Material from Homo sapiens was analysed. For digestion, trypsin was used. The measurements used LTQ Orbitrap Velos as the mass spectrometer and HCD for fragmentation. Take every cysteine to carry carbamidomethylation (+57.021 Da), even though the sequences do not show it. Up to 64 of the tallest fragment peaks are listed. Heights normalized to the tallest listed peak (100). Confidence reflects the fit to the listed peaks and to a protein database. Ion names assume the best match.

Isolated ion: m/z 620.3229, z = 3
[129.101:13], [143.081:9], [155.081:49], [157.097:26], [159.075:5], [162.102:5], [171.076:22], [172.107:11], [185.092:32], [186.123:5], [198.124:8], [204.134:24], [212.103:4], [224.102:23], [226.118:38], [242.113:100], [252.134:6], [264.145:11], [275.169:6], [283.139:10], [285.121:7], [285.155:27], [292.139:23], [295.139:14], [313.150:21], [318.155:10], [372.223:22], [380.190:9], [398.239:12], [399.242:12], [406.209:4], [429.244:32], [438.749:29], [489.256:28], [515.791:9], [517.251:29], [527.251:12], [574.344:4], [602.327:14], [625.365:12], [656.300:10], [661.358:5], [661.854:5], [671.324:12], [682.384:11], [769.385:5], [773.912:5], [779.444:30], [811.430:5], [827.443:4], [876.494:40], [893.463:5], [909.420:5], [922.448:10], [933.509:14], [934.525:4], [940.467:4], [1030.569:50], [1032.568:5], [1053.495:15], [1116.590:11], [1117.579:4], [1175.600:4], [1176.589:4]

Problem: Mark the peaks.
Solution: 204.134: y2 +GK, 275.169: y3 +A, 372.223: y4 +P, 429.244: y5 +G, 625.365: y7 +PV, 682.384: y8 +G, 779.444: y9 +P, 876.494: y10 +P, 438.749: y10^2, 933.509: y11 +G, 1030.569: y12 +P, 515.791: y12^2, 661.358: y15^2 +PGH, 773.912: y18^2 +PGA, 185.092: b2 +SP, 242.113: b3 +G, 313.150: b4 +A, 129.101: y1-H2O, 186.123: y2-H2O, 224.102: b3-H2O, 295.139: b4-H2O, 157.097: a2, 285.155: a4, 155.081: internal-PG, 226.118: internal-PGA, 252.134: internal-PGP, 283.139: internal-GAPG, 292.139: internal-PGH, 380.190: internal-PGAPG, 406.209: internal-PGPPG, 517.251: internal-PGAPGH, 661.854: y15^2 isotope, 934.525: y11 isotope

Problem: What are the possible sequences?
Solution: SPGAPGAPGHPGPPGPVGPAGK, almost certain

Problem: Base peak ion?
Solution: That peak, m/z 242.113, is b3: the first 3 residues (SPG), charge 1+.